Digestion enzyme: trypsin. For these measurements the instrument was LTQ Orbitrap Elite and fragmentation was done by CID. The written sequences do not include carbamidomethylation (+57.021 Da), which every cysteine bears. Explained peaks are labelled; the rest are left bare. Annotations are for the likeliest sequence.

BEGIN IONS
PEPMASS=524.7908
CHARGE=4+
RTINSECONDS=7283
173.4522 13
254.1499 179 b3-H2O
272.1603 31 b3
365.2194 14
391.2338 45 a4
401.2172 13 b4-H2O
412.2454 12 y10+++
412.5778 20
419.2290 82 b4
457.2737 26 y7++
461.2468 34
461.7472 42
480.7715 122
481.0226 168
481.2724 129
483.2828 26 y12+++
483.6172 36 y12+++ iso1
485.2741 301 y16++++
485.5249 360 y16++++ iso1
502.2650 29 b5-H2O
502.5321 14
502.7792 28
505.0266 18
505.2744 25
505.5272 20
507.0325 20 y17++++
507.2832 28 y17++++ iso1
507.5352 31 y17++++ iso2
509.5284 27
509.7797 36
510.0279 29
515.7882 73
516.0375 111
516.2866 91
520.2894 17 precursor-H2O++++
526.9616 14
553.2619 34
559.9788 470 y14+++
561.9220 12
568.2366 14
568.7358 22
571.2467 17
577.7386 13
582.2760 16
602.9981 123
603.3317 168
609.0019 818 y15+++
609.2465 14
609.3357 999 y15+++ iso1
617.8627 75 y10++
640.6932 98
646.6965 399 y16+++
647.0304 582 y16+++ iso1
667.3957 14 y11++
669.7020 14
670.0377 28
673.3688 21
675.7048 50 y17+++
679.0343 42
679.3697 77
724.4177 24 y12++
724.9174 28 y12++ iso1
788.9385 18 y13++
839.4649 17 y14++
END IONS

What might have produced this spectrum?
ASLFTENVLAHPCIVLRR
Reliability: firm, 99%